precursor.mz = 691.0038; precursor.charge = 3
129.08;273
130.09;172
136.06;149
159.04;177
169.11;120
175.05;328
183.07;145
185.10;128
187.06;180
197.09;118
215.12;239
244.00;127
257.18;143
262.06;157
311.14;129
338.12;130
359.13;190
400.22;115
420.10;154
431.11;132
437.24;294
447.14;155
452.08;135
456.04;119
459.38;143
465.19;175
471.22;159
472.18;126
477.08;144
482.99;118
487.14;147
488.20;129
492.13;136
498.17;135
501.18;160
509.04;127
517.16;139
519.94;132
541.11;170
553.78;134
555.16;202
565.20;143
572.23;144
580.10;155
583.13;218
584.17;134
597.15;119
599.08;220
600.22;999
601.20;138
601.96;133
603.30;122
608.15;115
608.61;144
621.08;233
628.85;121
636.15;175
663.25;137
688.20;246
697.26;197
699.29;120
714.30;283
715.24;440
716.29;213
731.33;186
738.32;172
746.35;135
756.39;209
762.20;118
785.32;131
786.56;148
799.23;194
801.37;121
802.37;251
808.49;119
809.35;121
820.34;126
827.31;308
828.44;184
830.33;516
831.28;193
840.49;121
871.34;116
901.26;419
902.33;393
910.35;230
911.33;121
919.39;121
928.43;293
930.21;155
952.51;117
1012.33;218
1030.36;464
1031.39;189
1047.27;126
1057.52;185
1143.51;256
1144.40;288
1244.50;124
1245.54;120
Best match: KDENINLTLEADDYYVR
Match probability: 99%
Modifications: none
Assigned peaks: Imm-Y (136.06), y1 (175.05), b3++ (187.06), b2 or b4++ (244.00), y3 (437.24), b4 (487.14), y9++ or a5 (572.23), y4 or b5 (600.22), b6-NH3 or y5-H2O (697.26), b6 (714.30), y5 (715.24), y5 iso1 (716.29), b7 (827.31), b7 iso1 (828.44), y6 (830.33), y6 iso1 (831.28), y7 (901.26), b8-H2O (910.35), b8-H2O iso1 (911.33), b8 (928.43), y8 (1030.36), y8 iso1 (1031.39), y9 (1143.51), y10 (1244.50), y10 iso1 (1245.54)

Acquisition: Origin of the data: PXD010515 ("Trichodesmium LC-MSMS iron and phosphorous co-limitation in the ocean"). Sample organism: Trichodesmium erythraeum IMS101. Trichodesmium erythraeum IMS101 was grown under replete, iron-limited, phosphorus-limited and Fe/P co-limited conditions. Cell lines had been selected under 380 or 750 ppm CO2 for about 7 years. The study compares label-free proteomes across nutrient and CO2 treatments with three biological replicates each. Experimental condition: strain: IMS101. The proteins had been digested by trypsin. Run on Orbitrap Fusion. Fragments were measured at unit resolution, so match them within 0.5 m/z.